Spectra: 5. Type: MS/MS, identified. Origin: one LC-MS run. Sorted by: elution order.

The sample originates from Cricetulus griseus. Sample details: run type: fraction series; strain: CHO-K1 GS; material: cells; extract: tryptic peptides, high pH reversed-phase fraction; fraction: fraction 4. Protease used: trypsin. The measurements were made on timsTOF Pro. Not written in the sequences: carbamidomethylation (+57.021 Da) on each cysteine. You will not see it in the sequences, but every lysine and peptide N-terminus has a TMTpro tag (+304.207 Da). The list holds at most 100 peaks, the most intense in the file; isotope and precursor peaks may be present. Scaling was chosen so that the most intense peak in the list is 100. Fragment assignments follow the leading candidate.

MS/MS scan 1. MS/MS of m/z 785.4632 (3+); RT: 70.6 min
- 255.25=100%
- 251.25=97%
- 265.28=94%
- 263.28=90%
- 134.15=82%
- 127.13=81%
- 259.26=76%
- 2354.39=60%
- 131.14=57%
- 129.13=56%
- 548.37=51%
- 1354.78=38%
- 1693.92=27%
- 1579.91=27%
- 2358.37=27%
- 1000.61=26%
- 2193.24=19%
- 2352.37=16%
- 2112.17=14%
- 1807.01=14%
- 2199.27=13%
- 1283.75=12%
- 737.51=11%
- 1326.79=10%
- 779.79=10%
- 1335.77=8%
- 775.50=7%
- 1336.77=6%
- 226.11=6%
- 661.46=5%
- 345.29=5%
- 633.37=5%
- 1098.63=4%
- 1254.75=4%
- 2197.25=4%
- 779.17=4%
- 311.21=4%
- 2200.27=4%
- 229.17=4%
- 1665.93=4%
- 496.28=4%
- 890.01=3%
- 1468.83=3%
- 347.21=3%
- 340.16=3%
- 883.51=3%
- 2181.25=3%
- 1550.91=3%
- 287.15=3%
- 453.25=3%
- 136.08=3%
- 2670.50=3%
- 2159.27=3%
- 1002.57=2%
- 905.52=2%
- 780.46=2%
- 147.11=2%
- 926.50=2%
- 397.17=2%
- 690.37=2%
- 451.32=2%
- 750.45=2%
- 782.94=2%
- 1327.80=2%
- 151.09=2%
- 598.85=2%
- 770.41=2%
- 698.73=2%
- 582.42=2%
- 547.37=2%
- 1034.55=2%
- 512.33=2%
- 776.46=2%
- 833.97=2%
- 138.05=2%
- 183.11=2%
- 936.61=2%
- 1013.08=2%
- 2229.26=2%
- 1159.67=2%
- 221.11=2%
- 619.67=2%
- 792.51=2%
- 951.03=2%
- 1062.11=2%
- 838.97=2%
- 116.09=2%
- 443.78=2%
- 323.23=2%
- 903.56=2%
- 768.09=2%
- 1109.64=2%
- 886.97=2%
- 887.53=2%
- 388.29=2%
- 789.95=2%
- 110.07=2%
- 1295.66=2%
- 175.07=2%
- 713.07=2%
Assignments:
127.13	reporter ion
129.13	reporter ion
131.14	reporter ion
134.15	reporter ion
340.16	int. PQN
451.32	y1
453.25	int. PQNI
548.37	y2
598.85	b6 2+
633.37	b7-H2O 2+
661.46	y3
737.51	b1
775.50	y4
779.79	parent-NH3 3+
838.97	b11-NH3 2+
903.56	y5
1000.61	y6
1283.75	b7
1326.79	a8
1327.80	a8 isotope
1354.78	b8
1579.91	b10
1665.93	a11
1693.92	b11
1807.01	b12
2354.39	parent
Rank 1: KPTSSSSAPQNIPK
Assignment confidence: 0.99
Molecular formula: C85[13C]21H179N21[15N]6O31
Precursor mass error: -4.6 ppm
Share of listed intensity explained: 46%
Protein's organism: Cricetulus griseus

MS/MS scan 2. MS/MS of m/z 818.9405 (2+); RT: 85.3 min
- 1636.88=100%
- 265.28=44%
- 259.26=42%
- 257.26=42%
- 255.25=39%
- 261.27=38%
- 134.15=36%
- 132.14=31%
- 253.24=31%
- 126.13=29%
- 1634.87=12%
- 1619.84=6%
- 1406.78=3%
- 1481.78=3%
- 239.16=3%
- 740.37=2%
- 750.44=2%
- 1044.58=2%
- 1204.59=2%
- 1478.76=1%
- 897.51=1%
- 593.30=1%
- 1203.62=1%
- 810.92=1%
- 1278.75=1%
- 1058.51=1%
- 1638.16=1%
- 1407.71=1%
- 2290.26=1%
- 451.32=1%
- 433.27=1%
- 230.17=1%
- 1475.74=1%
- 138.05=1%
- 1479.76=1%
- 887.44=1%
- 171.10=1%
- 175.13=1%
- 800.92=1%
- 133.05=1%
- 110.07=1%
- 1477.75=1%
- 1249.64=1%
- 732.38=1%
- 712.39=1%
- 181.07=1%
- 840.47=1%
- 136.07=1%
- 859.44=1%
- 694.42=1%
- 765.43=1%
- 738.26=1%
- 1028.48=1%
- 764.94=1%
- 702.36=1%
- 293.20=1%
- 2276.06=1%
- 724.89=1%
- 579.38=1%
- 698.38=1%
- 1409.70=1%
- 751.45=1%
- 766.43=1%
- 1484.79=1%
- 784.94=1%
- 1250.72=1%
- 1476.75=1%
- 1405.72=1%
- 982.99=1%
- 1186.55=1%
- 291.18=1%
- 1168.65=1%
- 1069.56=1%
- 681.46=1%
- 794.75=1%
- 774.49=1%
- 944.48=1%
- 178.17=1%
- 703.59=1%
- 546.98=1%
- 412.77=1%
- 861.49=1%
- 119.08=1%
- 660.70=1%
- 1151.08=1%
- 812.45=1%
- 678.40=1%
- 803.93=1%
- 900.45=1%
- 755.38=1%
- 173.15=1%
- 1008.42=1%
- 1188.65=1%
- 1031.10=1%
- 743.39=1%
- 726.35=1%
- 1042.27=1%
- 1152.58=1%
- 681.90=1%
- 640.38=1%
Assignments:
126.13	reporter ion
132.14	reporter ion
134.15	reporter ion
433.27	b1
451.32	y1
579.38	y2
593.30	b2
740.37	b3
750.44	y4
751.45	y4 isotope
859.44	a4
887.44	b4
897.51	y5
944.48	b5
1044.58	y6
1058.51	b6
1186.55	b7
1204.59	y7
1636.88	parent
Rank 1: QCFFGNQK
Assignment confidence: 0.90
Molecular formula: C61[13C]14H115N15[15N]4O19S
Precursor mass error: -1.5 ppm
Share of listed intensity explained: 41%

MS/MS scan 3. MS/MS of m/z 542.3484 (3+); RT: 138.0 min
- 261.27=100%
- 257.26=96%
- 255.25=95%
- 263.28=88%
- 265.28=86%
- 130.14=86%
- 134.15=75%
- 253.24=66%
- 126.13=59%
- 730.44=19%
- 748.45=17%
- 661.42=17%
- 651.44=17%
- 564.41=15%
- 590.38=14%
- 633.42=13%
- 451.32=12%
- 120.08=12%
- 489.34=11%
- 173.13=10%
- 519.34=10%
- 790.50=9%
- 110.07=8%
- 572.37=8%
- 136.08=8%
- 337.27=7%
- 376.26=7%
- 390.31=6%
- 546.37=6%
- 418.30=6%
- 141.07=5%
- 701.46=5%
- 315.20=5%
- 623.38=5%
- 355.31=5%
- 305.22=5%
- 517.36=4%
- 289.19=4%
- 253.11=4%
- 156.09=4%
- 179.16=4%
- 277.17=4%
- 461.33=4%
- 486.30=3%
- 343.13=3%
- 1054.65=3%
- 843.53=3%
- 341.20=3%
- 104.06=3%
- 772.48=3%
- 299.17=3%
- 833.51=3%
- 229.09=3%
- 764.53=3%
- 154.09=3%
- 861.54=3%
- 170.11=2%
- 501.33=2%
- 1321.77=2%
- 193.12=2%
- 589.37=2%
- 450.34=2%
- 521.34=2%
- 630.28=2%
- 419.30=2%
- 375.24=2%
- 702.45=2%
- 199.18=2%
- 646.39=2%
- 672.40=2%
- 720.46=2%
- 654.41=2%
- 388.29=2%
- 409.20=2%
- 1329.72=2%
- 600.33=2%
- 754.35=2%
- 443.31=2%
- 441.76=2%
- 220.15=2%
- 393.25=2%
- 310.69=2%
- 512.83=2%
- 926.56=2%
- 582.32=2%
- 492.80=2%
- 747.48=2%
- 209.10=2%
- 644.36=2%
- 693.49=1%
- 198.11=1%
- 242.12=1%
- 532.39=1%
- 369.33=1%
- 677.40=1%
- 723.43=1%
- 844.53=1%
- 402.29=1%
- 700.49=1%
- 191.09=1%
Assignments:
126.13	reporter ion
130.14	reporter ion
134.15	reporter ion
305.22	tag ion
376.26	b1
451.32	y1
489.34	b2
564.41	y2
572.37	b3-H2O
590.38	b3
633.42	y3-H2O
651.44	y3
661.42	b4
730.44	b5-H2O
748.45	b5
764.53	y4
843.53	b6-H2O
844.53	b6-H2O isotope
861.54	b6
Rank 1: ALTASLLSIK
Assignment confidence: 0.90
Molecular formula: C62[13C]14H135N13[15N]4O20
Precursor mass error: -11.5 ppm
Share of listed intensity explained: 33%

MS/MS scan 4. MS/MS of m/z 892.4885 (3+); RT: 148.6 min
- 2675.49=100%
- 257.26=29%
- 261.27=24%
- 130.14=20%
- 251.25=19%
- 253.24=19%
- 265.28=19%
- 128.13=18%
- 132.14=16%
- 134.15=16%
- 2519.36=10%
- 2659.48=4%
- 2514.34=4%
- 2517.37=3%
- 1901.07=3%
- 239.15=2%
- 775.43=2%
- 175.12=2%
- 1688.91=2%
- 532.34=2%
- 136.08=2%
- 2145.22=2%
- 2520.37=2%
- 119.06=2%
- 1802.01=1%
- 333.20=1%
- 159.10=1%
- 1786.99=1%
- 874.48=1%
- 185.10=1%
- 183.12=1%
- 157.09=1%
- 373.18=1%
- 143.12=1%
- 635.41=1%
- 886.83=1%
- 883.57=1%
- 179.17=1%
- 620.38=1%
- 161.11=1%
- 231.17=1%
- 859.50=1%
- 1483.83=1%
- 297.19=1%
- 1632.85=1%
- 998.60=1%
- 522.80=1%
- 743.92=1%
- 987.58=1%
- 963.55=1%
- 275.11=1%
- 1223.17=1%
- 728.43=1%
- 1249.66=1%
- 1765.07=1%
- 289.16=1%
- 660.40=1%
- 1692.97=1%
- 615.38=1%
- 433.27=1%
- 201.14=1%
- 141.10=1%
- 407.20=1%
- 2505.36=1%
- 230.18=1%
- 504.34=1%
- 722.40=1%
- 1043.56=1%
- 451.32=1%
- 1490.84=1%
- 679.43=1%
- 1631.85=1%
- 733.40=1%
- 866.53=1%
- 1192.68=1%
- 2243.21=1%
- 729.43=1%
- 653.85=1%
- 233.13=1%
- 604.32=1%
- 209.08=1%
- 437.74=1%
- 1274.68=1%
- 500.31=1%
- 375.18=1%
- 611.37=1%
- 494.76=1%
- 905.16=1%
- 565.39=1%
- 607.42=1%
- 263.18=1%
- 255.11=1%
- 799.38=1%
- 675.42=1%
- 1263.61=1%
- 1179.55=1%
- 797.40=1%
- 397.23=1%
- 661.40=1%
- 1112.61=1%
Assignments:
128.13	reporter ion
130.14	reporter ion
132.14	reporter ion
134.15	reporter ion
136.08	imm(Y)
175.12	y1
433.27	b1
532.34	b2
607.42	y2
611.37	y8-H2O 2+
620.38	y8 2+
660.40	b3
661.40	b3 isotope
775.43	b4
883.57	y4
886.83	parent-NH3 3+
987.58	b6
998.60	y5
1688.91	y12
1901.07	y14
2243.21	y17
2675.49	parent
Rank 1: QVQDVIGFNMAGLDYLKR
Assignment confidence: 0.90
Molecular formula: C108[13C]14H197N27[15N]4O33S
Precursor mass error: -12.1 ppm
Share of listed intensity explained: 51%

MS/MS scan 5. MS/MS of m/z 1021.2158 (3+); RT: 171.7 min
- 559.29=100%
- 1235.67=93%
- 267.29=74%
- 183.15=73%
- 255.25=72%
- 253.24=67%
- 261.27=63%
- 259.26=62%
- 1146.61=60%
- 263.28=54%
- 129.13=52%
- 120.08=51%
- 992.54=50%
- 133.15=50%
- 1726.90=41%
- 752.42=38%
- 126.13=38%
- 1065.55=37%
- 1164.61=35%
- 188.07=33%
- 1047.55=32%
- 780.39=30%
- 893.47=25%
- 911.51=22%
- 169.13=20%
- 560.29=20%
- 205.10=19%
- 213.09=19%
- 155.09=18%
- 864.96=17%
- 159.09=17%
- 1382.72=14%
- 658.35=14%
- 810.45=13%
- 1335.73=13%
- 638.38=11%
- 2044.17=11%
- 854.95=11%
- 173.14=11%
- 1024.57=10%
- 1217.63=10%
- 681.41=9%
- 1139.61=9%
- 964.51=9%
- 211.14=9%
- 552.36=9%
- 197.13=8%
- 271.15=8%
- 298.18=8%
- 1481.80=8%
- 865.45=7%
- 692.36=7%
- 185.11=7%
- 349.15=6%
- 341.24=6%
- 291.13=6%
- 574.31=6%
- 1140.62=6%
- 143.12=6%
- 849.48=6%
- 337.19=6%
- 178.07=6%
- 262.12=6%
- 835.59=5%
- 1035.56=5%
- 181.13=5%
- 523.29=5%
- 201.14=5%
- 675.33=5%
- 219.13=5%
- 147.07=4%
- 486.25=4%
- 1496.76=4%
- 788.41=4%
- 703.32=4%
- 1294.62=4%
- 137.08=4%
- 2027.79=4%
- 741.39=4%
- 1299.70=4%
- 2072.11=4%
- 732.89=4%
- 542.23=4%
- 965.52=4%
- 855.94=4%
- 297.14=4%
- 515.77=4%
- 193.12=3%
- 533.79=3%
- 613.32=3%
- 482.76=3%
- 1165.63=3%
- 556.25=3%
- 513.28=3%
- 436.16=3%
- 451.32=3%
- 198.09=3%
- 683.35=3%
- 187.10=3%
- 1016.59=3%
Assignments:
120.08	imm(F)
126.13	reporter ion
129.13	reporter ion
133.15	reporter ion
451.32	y1
523.29	b2
552.36	y2
681.41	y3
780.39	b4
810.45	y4
854.95	y12-H2O 2+
893.47	b5
911.51	y5
992.54	b6
1024.57	y6
1035.56	y15 2+
1139.61	b7
1140.62	b7 isotope
1299.70	y8
1335.73	b9
1726.90	y12
Rank 1: SMEQIVFPVPGICQFLTEETK
Assignment confidence: 0.99
Molecular formula: C126[13C]14H223N27[15N]4O40S2
Precursor mass error: +3.1 ppm
Share of listed intensity explained: 25%